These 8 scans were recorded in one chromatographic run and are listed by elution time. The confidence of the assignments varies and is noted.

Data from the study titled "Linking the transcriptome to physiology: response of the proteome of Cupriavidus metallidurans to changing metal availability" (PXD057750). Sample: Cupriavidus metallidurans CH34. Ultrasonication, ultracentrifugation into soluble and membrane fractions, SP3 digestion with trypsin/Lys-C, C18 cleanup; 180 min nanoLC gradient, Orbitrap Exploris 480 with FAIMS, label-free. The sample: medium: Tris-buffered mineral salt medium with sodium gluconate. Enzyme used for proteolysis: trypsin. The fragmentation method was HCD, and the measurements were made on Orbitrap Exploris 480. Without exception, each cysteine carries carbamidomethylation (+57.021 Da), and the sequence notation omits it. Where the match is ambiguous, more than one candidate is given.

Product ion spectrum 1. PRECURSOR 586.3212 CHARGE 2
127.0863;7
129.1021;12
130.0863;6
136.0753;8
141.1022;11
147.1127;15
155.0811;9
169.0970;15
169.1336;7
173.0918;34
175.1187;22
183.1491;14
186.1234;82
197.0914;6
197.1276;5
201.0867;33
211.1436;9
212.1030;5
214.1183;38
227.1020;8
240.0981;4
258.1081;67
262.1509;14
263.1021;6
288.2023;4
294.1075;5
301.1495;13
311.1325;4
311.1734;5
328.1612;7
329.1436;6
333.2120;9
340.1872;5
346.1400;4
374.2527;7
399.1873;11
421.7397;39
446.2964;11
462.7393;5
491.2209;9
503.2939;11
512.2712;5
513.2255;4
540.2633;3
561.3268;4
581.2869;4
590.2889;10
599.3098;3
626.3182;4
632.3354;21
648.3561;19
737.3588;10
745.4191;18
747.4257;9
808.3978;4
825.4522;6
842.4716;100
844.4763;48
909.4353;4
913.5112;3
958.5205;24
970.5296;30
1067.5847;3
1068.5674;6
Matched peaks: y1 = 147.11 | y3 = 333.21 | y4 = 446.30 | y5 = 561.33 | y6 = 648.36 | y7 = 747.43 | y8 = 844.48 | y9 = 958.52 | b2 = 214.12 | b3 = 328.16 | y1-H2O = 129.10 | y1-NH3 = 130.09 | b2-NH3 = 197.09 | b3-NH3 = 311.13 | b9-NH3 = 909.44 | a2 = 186.12 | int VNP = 311.17 | int PVSD = 399.19 | int PVSDI = 512.27
Top candidate: NVNPVSDISVK
P(correct): 99%
Probably mixed in: FDTAFVGGDSR (2+), giving y1 = 175.12 | y2 = 262.15 | b2 = 263.10 | y5 = 491.22 | y6 = 590.29 | y7 = 737.36 | y8 = 808.40

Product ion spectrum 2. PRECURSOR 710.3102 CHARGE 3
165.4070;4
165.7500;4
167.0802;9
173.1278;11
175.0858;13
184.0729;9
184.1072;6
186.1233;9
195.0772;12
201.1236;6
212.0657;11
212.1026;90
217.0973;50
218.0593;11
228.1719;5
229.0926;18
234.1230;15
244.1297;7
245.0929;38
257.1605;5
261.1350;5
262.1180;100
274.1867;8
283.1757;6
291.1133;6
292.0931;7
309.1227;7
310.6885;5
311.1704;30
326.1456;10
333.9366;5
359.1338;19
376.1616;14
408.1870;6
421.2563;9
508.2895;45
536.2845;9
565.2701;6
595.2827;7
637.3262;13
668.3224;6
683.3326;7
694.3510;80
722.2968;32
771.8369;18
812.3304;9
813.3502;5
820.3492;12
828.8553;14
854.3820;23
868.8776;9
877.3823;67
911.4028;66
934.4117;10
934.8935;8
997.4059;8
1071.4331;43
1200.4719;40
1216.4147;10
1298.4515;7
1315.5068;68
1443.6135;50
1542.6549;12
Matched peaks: y2 = 274.19 | y3 = 421.26 | y4 = 508.29 | y5 = 637.33 | y6 = 694.35 | y7 = 854.38 | y8 = 911.40 | y9 = 1071.43 | y10 = 1200.47 | y11 = 1315.51 | y12 = 1443.61 | y12 2+ = 722.30 | y13 = 1542.65 | y13 2+ = 771.84 | y14 2+ = 828.86 | y15 2+ = 877.38 | y16 2+ = 934.41 | b2 = 262.12 | b3 = 376.16 | y2-NH3 = 257.16 | y14-NH3 2+ = 820.35 | y15-NH3 2+ = 868.88 | b2-NH3 = 245.09 | b3-NH3 = 359.13 | b6-H2O = 668.32 | b17-H2O 2+ = 997.41 | a2 = 234.12 | int NP-CO = 184.11 | int NP = 212.10 | int CG = 218.06 | int VK = 228.17 | int NN = 229.09 | int KD = 244.13 | int PNV = 311.17 | int NNP = 326.15 | int PNVKDE = 683.33
Top candidate: FNNPNVKDECGCGESFRV
P(correct): 99%

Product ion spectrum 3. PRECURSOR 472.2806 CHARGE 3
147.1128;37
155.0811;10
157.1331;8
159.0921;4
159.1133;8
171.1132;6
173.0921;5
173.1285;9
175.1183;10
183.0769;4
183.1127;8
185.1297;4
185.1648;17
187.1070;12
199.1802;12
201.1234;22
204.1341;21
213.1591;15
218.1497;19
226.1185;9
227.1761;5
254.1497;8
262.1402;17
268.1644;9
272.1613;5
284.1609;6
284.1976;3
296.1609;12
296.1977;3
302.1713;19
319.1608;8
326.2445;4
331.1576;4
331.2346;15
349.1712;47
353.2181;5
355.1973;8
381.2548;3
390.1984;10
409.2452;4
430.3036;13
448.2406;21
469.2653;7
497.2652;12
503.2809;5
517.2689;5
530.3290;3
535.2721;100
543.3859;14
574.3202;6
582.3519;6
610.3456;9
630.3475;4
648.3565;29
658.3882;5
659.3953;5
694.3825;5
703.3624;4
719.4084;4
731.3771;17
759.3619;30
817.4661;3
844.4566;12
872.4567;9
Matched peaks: y1 = 147.11 | y2 = 218.15 | y3 = 331.23 | y4 = 430.30 | y5 = 543.39 | b7 = 759.36 | b8 = 872.46 | a2 = 201.12 | a8 = 844.46 | int GIL = 284.20 | int ILV = 326.24
Top candidate: LDRETSGILVLAK
P(correct): 99%

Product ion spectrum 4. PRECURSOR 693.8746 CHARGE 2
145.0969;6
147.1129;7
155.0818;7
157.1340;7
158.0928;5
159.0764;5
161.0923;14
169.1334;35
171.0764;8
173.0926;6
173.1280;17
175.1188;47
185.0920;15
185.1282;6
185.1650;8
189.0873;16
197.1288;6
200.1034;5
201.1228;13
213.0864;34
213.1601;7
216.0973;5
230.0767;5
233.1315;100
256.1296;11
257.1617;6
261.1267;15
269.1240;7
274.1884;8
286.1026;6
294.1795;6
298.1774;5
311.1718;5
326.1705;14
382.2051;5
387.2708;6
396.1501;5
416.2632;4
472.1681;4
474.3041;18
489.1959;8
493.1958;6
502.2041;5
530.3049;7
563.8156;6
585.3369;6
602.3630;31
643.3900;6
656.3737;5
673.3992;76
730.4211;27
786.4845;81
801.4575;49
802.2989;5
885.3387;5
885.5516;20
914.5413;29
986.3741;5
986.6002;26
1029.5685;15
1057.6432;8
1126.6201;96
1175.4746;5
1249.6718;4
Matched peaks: y1 = 175.12 | y2 = 274.19 | y4 = 416.26 | y5 = 530.30 | y6 = 643.39 | y7 = 730.42 | y8 = 801.46 | y9 = 914.54 | y10 = 1029.57 | y11 = 1126.62 | y11 2+ = 563.82 | b2 = 261.13 | y1-NH3 = 158.09 | y2-NH3 = 257.16 | b2-CH4SO = 197.13 | b3-CH4SO = 294.18 | a2 = 233.13 | int IA-CO = 157.13 | int AS = 159.08 | int SL-CO = 173.13 | int PD-CO = 185.09 | int IA = 185.13 | int SL = 201.12 | int PD = 213.09 | int LPD = 326.17
Top candidate: M(+15.99)LPDIASLNAAVR
P(correct): 99%
Probably mixed in: TSDNAGDGTTTATVLAQSIVR (3+), giving b2 = 189.09 | y3 = 387.27 | y4 = 474.30 | b5 = 489.20 | y5 = 602.36 | y6 = 673.40 | y7 = 786.48 | y8 = 885.55 | y9 = 986.60 | y10 = 1057.64

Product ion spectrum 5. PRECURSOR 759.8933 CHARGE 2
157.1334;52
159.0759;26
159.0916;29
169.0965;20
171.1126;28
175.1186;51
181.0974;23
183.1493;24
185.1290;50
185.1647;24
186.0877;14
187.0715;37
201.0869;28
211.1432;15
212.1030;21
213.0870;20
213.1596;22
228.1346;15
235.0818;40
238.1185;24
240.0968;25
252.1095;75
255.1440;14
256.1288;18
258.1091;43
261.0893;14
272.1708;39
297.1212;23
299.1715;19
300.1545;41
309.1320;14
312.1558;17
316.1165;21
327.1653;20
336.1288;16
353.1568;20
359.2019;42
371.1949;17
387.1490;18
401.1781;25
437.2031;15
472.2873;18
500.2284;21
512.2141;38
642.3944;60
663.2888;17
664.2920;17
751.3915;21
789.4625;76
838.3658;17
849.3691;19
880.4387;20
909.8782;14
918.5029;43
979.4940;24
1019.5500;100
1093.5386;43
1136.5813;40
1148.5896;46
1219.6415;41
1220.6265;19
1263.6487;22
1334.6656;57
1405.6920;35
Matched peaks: y1 = 175.12 | y2 = 272.17 | y3 = 359.20 | y4 = 472.29 | y6 = 642.39 | y7 = 789.46 | y8 = 918.50 | y9 = 1019.55 | y10 = 1148.59 | y11 = 1219.64 | y12 = 1334.67 | y13 = 1405.69 | b2 = 185.13 | b3 = 300.15 | b4 = 371.19 | b5 = 500.23 | y2-NH3 = 255.14 | a2 = 157.13 | parent-NH3 2+ = 751.39 | int AD-CO = 159.08 | int GL = 171.11 | int AD = 187.07 | int AE = 201.09 | int ADA = 258.11 | int ADAE = 387.15
Top candidate: IADAETEFGLLSPR
P(correct): 99%

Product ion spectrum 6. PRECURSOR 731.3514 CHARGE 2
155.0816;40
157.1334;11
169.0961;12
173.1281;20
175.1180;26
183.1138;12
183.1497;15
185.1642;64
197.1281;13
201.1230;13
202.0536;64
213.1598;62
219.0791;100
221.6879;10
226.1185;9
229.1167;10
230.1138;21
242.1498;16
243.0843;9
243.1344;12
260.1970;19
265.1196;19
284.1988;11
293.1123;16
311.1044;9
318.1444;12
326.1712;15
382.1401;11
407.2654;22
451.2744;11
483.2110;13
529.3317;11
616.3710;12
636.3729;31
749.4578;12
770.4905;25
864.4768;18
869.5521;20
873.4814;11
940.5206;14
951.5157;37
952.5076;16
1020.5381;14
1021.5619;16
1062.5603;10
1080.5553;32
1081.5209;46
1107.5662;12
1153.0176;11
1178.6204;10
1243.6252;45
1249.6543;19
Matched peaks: y2 = 260.20 | y3 = 407.27 | y5 = 636.37 | y6 = 749.46 | y7 = 864.48 | y8 = 951.52 | y9 = 1080.56 | y10 = 1243.63 | b2 = 219.08 | b3 = 382.14 | y9-H2O = 1062.56 | b2-CH4SO = 155.08 | b3-CH4SO = 318.14
Top candidate: AM(+15.99)YESDITQFLK
P(correct): 99%

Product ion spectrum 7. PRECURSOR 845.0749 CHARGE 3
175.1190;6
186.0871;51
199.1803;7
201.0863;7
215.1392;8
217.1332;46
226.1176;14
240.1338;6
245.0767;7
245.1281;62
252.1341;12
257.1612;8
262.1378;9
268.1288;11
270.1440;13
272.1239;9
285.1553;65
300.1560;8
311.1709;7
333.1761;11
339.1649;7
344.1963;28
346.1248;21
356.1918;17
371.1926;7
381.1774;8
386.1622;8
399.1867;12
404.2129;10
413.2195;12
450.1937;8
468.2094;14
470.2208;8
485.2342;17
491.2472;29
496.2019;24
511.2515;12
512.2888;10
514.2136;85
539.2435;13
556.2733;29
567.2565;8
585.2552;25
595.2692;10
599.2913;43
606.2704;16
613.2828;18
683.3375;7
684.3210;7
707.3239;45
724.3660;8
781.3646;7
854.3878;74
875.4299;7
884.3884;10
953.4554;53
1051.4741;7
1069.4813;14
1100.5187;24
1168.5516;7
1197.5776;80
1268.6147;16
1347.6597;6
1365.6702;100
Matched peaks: y2 = 262.14 | y3 = 333.18 | y4 = 404.21 | y5 = 491.25 | y6 = 606.27 | y7 = 707.32 | y8 = 854.39 | y9 = 953.46 | y10 = 1100.52 | y11 = 1197.58 | y11 2+ = 599.29 | y12 = 1268.61 | y13 = 1365.67 | y13 2+ = 683.34 | b2 = 186.09 | b3 = 285.16 | b4 = 356.19 | b5 = 485.23 | b6 = 556.27 | b8 = 724.37 | b11 = 1069.48 | b12 = 1168.55 | y13-H2O = 1347.66 | b3-NH3 = 268.13 | b4-NH3 = 339.16 | b5-NH3 = 468.21 | b6-NH3 = 539.24 | b11-H2O = 1051.47 | a3 = 257.16 | int AE = 201.09 | int PF-CO = 217.13 | int APA = 240.13 | int ED = 245.08 | int PF = 245.13 | int PAT-H2O = 252.13 | int PAT = 270.14 | int AEA = 272.12 | int VAE = 300.16 | int PFV = 344.20 | int TED = 346.12 | int AVAE = 371.19 | int PATE = 399.19 | int PAPF = 413.22 | int PAPFV = 512.29 | int PATED = 514.21 | int PATEDV = 613.28
Top candidate: NAVAEAPATEDVPAPFVFTDSAADK
P(correct): 99%

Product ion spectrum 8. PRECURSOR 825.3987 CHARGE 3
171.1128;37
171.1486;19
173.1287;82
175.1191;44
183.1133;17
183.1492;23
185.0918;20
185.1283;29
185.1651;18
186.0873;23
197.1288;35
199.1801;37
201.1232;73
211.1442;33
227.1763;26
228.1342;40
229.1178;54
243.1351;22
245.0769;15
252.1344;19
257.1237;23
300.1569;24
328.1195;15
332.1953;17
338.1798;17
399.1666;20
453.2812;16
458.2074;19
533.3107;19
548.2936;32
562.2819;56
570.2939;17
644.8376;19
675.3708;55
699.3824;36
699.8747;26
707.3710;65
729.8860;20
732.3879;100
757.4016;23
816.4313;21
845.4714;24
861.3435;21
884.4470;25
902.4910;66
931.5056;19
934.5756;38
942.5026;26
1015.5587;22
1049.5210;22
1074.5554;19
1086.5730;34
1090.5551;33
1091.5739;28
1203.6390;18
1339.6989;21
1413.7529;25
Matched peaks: y6 = 562.28 | y7 = 675.37 | y8 = 732.39 | y9 = 845.47 | y10 = 902.49 | y13 = 1203.64 | y15 2+ = 699.38 | b2 = 201.12 | b2-H2O = 183.11 | a2 = 173.13 | int GAG = 186.09 | int GIG = 228.13 | int PPG = 252.13
Top candidate: TVPTM(+15.99)GAGWCPPGMLGIGIGGTAEK
P(correct): 50%
Not ruled out: TVPTMGAGWCPPGM(+15.99)LGIGIGGTAEK, 35%